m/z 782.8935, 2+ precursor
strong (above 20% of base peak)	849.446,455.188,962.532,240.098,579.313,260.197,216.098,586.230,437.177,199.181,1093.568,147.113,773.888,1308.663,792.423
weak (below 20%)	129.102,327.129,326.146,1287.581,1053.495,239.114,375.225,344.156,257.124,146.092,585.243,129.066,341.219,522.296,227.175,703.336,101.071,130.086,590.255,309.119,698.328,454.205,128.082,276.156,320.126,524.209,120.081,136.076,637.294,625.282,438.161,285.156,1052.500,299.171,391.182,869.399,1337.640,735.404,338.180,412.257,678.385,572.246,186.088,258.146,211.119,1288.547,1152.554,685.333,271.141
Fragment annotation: {"a1": 101.07, "immonium F": 120.08, "y1-H2O": 129.10, "y1-NH3": 130.09, "y1": 147.11, "int. QS": 216.10, "b2-H2O": 239.11, "b2-NH3": 240.10, "b2": 257.12, "y2": 260.20, "int. GGGV": 271.14, "int. IGGG": 285.16, "int. GFD": 320.13, "b3-H2O": 326.15, "b3-NH3": 327.13, "b3": 344.16, "y3": 375.23, "b4-H2O": 454.21, "b4-NH3": 455.19, "y4": 522.30, "y5": 579.31, "b5-H2O": 585.24, "b5-NH3": 586.23, "y6": 678.39, "b6-H2O": 698.33, "y7": 735.40, "p-H2O 2+": 773.89, "y8": 792.42, "y9": 849.45, "b9-H2O": 869.40, "y10": 962.53, "y11": 1093.57, "b13-H2O": 1287.58, "y13": 1308.66}
Possible peptides:
1. QQSQMIGGGVGFDLK (confident)
Modifications: none | Molecular formula: C67H109N19O22S | Bonds covered: 13 of 14 | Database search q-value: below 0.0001 | Protein's organism: Helicobacter cinaedi | Neutral mass: 1563.772 Da | Order not fixed by the main ion series: none

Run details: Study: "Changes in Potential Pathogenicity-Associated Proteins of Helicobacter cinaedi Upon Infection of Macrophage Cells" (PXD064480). Source species: Helicobacter cinaedi CCUG 18818 = ATCC BAA-847. Proteome of Helicobacter cinaedi strain BAA-847 was profiled under standard culture conditions and after 24 h infection of M1-type macrophages derived from donor blood, to find proteins linked to pathogenicity and foam cell formation. Sample conditions: strain: ATCC BAA-847. Enzyme: trypsin. Note that the instrument was Q Exactive HF.